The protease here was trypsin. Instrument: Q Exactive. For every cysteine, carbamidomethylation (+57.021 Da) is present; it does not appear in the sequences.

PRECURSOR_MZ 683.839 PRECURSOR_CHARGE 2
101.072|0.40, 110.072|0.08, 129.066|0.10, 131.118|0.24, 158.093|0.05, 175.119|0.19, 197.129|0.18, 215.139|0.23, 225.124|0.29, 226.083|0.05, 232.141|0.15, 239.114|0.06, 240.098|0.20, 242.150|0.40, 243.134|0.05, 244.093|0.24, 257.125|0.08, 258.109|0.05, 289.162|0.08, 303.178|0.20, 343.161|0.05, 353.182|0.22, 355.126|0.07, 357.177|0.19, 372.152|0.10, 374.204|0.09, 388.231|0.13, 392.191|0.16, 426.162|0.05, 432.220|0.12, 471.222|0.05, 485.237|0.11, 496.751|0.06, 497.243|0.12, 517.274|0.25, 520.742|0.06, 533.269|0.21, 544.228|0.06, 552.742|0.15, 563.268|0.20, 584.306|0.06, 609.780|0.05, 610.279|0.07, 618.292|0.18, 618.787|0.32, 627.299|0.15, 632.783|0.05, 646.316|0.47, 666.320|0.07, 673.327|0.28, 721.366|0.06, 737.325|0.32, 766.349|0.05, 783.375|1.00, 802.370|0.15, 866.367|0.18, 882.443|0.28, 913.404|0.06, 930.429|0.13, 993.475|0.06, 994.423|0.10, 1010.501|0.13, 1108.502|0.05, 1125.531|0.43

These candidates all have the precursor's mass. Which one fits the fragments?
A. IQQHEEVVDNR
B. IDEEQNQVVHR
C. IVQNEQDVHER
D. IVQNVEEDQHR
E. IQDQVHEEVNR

Answer: E
Per candidate, the matched b and y ions number 6 for A, 2 for B, 5 for C, 2 for D and 17 for E.

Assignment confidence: very high
Identified fragments: 101.072 = Imm-Q; 110.072 = Imm-H; 158.093 = y1-NH3; 175.119 = y1; 225.124 = b2-NH3; 242.150 = b2; 244.093 = int. QD; 289.162 = y2; 343.161 = int. DQV; 357.177 = b3; 372.152 = int. QDQ; 388.231 = y3; 392.191 = y6^2+; 471.222 = int. QDQV; 485.237 = b4; 496.751 = y8-H2O^2+; 497.243 = y8-NH3^2+; 517.274 = y4; 563.268 = y9^2+; 584.306 = b5; 618.292 = y10-H2O^2+; 618.787 = y10-NH3^2+; 627.299 = y10^2+; 646.316 = y5; 721.366 = b6; 766.349 = y6-NH3; 783.375 = y6; 882.443 = y7; 993.475 = y8-NH3; 1010.501 = y8; 1108.502 = y9-NH3; 1125.531 = y9
Probable second peptide in the scan: ELQQEGM[+15.9949]TEAGR [z=2] - 232.141 = y2; 243.134 = b2; 303.178 = y3; 432.220 = y4; 533.269 = y5; 737.325 = y7; 866.367 = y8; 994.423 = y9